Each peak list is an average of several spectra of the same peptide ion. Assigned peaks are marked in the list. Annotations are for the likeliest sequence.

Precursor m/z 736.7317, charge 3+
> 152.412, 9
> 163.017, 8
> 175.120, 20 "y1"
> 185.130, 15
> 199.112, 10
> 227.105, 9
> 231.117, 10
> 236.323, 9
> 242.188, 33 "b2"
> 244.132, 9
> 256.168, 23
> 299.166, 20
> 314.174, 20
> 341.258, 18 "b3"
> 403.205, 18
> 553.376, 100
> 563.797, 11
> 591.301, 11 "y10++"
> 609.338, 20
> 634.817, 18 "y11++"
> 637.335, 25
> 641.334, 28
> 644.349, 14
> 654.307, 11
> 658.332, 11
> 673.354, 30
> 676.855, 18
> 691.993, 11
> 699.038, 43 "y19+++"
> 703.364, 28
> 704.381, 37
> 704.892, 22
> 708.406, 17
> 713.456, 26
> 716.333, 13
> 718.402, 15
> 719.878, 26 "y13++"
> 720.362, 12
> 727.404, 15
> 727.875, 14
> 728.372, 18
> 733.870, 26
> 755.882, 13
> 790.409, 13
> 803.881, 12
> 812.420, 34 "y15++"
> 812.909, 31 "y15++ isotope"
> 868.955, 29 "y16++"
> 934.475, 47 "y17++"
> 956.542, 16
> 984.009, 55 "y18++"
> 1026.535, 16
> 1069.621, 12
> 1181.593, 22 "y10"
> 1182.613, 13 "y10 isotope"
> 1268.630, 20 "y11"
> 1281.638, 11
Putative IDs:
1. IKVMLNAGLSPEHEEKLGSR [90%]
Mods: none; Cleavages seen: 9 of 19

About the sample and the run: Sampled organism(s): Escherichia coli. Tandem mass spectra were obtained by HCD.